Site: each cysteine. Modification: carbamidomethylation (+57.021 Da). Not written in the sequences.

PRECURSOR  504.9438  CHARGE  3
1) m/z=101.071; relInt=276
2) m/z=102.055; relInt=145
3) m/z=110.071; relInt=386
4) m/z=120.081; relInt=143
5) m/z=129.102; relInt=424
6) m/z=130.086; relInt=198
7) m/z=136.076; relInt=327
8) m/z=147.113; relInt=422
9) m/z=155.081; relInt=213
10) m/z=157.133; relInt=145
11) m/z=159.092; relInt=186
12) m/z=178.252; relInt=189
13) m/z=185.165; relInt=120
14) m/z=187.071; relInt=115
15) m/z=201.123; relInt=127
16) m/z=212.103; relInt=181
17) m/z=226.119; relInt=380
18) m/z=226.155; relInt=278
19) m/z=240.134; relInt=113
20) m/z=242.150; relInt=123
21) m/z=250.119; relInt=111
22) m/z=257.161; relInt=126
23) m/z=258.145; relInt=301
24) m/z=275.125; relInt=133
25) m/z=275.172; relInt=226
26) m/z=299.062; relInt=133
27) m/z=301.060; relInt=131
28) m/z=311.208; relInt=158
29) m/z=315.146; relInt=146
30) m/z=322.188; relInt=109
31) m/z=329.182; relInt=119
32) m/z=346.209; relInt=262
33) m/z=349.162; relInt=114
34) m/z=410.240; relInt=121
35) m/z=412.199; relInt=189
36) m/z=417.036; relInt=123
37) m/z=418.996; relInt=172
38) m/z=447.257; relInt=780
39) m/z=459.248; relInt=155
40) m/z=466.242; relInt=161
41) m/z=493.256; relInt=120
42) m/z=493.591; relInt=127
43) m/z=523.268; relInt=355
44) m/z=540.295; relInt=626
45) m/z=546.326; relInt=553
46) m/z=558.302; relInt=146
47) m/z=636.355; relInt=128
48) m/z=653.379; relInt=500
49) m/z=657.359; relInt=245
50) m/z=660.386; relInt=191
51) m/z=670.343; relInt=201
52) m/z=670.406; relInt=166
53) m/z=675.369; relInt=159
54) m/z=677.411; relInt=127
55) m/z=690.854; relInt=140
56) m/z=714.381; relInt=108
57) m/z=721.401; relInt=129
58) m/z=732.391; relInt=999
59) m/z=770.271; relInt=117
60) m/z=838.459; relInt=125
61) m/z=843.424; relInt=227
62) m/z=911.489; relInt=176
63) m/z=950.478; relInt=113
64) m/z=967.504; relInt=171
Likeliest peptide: KPWQLQGEVTAQK
Assignment confidence: very strong
Molecular formula: C68H109N19O20; Monoisotopic mass: 1511.8096 Da; Precursor error: -0.0 ppm; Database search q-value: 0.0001; Observed mass: 1511.810 Da
Labelled peaks:
1) m/z=101.071; relInt=276; ann=immonium Q
2) m/z=102.055; relInt=145; ann=immonium E
3) m/z=110.071; relInt=386; ann=n/a
4) m/z=120.081; relInt=143; ann=n/a
5) m/z=129.102; relInt=424; ann=y1-H2O
6) m/z=130.086; relInt=198; ann=y1-NH3
7) m/z=136.076; relInt=327; ann=n/a
8) m/z=147.113; relInt=422; ann=y1
9) m/z=155.081; relInt=213; ann=n/a
10) m/z=157.133; relInt=145; ann=n/a
11) m/z=159.092; relInt=186; ann=immonium W
12) m/z=178.252; relInt=189; ann=n/a
13) m/z=185.165; relInt=120; ann=n/a
14) m/z=187.071; relInt=115; ann=int GE
15) m/z=201.123; relInt=127; ann=int VT
16) m/z=212.103; relInt=181; ann=n/a
17) m/z=226.119; relInt=380; ann=n/a
18) m/z=226.155; relInt=278; ann=b2
19) m/z=240.134; relInt=113; ann=n/a
20) m/z=242.150; relInt=123; ann=int QL
21) m/z=250.119; relInt=111; ann=n/a
22) m/z=257.161; relInt=126; ann=y2-H2O
23) m/z=258.145; relInt=301; ann=y2-NH3
24) m/z=275.125; relInt=133; ann=n/a
25) m/z=275.172; relInt=226; ann=y2
26) m/z=299.062; relInt=133; ann=n/a
27) m/z=301.060; relInt=131; ann=n/a
28) m/z=311.208; relInt=158; ann=n/a
29) m/z=315.146; relInt=146; ann=int WQ
30) m/z=322.188; relInt=109; ann=n/a
31) m/z=329.182; relInt=119; ann=y3-NH3
32) m/z=346.209; relInt=262; ann=y3
33) m/z=349.162; relInt=114; ann=n/a
34) m/z=410.240; relInt=121; ann=n/a
35) m/z=412.199; relInt=189; ann=int PWQ
36) m/z=417.036; relInt=123; ann=n/a
37) m/z=418.996; relInt=172; ann=n/a
38) m/z=447.257; relInt=780; ann=y4
39) m/z=459.248; relInt=155; ann=n/a
40) m/z=466.242; relInt=161; ann=n/a
41) m/z=493.256; relInt=120; ann=n/a
42) m/z=493.591; relInt=127; ann=n/a
43) m/z=523.268; relInt=355; ann=b4-NH3
44) m/z=540.295; relInt=626; ann=b4
45) m/z=546.326; relInt=553; ann=y5
46) m/z=558.302; relInt=146; ann=n/a
47) m/z=636.355; relInt=128; ann=b5-NH3
48) m/z=653.379; relInt=500; ann=b5
49) m/z=657.359; relInt=245; ann=y6-H2O
50) m/z=660.386; relInt=191; ann=n/a
51) m/z=670.343; relInt=201; ann=n/a
52) m/z=670.406; relInt=166; ann=n/a
53) m/z=675.369; relInt=159; ann=y6
54) m/z=677.411; relInt=127; ann=n/a
55) m/z=690.854; relInt=140; ann=n/a
56) m/z=714.381; relInt=108; ann=y7-H2O
57) m/z=721.401; relInt=129; ann=n/a
58) m/z=732.391; relInt=999; ann=y7
59) m/z=770.271; relInt=117; ann=n/a
60) m/z=838.459; relInt=125; ann=b7
61) m/z=843.424; relInt=227; ann=y8-NH3
62) m/z=911.489; relInt=176; ann=n/a
63) m/z=950.478; relInt=113; ann=b8-NH3
64) m/z=967.504; relInt=171; ann=b8

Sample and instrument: The sample analysed here came from Homo sapiens. The sample: material: cell lysate affinity pull-down; extract: anti-HA pull-down. The proteins had been digested by trypsin. Fragmentation by HCD; spectra measured on Orbitrap Fusion Lumos.